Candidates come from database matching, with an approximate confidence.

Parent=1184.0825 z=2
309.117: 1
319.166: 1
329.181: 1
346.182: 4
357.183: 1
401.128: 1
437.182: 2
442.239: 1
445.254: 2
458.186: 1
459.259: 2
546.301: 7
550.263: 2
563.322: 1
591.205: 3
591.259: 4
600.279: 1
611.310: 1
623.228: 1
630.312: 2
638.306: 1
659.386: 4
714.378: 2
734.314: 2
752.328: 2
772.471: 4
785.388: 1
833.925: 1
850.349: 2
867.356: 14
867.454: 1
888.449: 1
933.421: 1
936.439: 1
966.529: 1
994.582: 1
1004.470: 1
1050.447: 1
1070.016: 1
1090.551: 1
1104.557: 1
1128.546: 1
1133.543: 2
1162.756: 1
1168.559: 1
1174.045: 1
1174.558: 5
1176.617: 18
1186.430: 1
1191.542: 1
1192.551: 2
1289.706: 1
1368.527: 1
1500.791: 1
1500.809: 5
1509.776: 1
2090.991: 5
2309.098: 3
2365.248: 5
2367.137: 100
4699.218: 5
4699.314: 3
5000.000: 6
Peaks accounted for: 346.182 y(3); 445.254 y(4); 546.301 y(5); 659.386 y(6); 772.471 y(7); 1176.617 y(10); 1289.706 y(11); 1500.791 y(13); 2090.991 y(18); 437.182 b(3); 550.263 b(4); 752.328 b(6); 867.356 b(7); 1191.542 b(10); 734.314 b(6)-H2O; 2367.137 precursor; 1192.551 b(10) iso1
Matches: {"LYC(+57.02)LSDDPNLPC(+57.02)FILTVNGR": 0.99}
Mods: carbamidomethylation on C3 and carbamidomethylation on C12
Chemical formula: C104H163N27O32S2
Theoretical neutral mass: 2366.1399 Da
Precursor error: +4.5 ppm
Matched intensity: 67%
Bonds covered: 12 of 19
Observed mass: 2366.150 Da
Order taken from the database: L1-Y2, S5-D6, P8-N9, P11-F13, N18-R20

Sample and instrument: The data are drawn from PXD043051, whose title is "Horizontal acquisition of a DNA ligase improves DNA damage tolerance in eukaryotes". The biological source of the sample is Adineta vaga. Conditions of this sample: material: whole animal soluble protein extract. Proteins were proteolysed with trypsin. The experiment used timsTOF Pro as its mass spectrometer.